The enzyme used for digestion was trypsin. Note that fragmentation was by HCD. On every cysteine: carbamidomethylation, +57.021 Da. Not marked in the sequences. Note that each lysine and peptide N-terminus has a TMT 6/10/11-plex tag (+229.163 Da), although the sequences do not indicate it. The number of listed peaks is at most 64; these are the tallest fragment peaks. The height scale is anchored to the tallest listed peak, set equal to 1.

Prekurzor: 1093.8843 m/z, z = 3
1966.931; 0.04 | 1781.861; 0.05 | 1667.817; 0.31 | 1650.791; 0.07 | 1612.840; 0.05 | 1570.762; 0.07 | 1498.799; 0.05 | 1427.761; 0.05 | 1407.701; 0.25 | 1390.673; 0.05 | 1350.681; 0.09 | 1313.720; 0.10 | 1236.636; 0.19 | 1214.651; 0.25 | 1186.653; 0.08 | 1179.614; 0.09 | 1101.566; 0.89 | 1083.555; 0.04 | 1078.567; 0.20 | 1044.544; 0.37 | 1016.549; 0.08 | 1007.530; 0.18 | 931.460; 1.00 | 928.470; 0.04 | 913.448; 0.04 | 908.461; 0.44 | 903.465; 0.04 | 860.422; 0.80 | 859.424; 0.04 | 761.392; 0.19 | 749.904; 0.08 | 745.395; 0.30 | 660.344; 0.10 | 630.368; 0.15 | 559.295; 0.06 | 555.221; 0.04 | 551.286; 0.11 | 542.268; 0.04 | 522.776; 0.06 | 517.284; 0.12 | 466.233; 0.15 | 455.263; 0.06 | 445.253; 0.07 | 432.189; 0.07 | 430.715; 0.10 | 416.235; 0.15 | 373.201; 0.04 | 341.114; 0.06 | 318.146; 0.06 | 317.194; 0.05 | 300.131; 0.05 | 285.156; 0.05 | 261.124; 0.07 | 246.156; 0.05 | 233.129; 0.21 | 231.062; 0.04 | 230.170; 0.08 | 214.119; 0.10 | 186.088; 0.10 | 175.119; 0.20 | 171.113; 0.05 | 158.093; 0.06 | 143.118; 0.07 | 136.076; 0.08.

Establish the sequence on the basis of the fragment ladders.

From precursor m/z 1093.8843 and charge 3+, the neutral mass comes to 3278.631 Da.

Start at 19.018 (water plus a proton) and follow the y series from the C-terminus:
y1 175.119: +156.101 = R
y2 246.156: +71.037 = A
y3 317.194: +71.038 = A
y? 445.253: +128.059 = possibly Q, or A + G
y? 559.295: +114.042 = N
y? 660.344: +101.049 = T
y? 761.392: +101.048 = T
y? 908.461: +147.069 = F
y? 1007.530: +99.069 = V
y? 1078.567: +71.037 = A
y? 1179.614: +101.047 = T
y? 1236.636: +57.022 = G
y? 1350.681: +114.045 = N
y? 1407.701: +57.020 = G
y? 1570.762: +163.061 = Y
y? 1667.817: +97.055 = P
y? 1781.861: +114.044 = N
y? 1966.931: +185.070 = possibly A + N, or G + Q
MH+ exceeds the last y ion by 1312.71, corresponding to a stretch that the mass alone does not identify

b series (read from the N-terminus; start 1.007, a proton):
b? 416.235: +415.228 = possibly W, or A + D, or E + G, after taking off the terminal +229.16
b? 517.284: +101.049 = T
b? 630.368: +113.084 = L/I
b? 745.395: +115.027 = D
b? 860.422: +115.027 = D
b? 931.460: +71.038 = A
b? 1044.544: +113.084 = L/I
b? 1101.566: +57.022 = G
b? 1214.651: +113.085 = L/I
b? 1313.720: +99.069 = V
b? 1427.761: +114.041 = N
b? 1498.799: +71.038 = A
b? 1612.840: +114.041 = N

These steps get as far as [gap 415.228]TLDDALGLVNANPYGNGTAVFTTN[gap 128.059]AAR, leaving the gaps open. I and L are not distinguished.

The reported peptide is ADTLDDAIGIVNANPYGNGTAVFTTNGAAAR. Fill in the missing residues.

[TMT6plex]-AD weighs 415.227, for the gap of 415.228.
GA weighs 128.059, for the gap of 128.059.
The whole peptide comes to 3278.637 Da, against 3278.631 measured.

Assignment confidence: almost certain
Peak annotations:
- 136.076: imm Y
- 143.118: internal-IG-CO
- 158.093: y1-NH3
- 171.113: internal-IG
- 175.119: y1
- 186.088: internal-NA
- 214.119: internal-VN
- 230.170: intact tag
- 231.062: internal-DD
- 233.129: internal-PY-CO
- 246.156: y2
- 261.124: internal-PY
- 285.156: internal-VNA
- 300.131: internal-NAN
- 317.194: y3
- 318.146: internal-PYG
- 416.235: b2
- 432.189: internal-NPYG
- 445.253: y5
- 517.284: b3
- 542.268: y6-NH3
- 559.295: y6
- 630.368: b4
- 660.344: y7
- 745.395: b5
- 761.392: y8
- 860.422: b6
- 903.465: a7
- 908.461: y9
- 913.448: b7-H2O
- 931.460: b7
- 1007.530: y10
- 1016.549: a8
- 1044.544: b8
- 1078.567: y11
- 1083.555: b9-H2O
- 1101.566: b9
- 1179.614: y12
- 1186.653: a10
- 1214.651: b10
- 1236.636: y13
- 1313.720: b11
- 1350.681: y14
- 1390.673: y15-NH3
- 1407.701: y15
- 1427.761: b12
- 1498.799: b13
- 1570.762: y16
- 1612.840: b14
- 1650.791: y17-NH3
- 1667.817: y17
- 1781.861: y18
- 1966.931: y20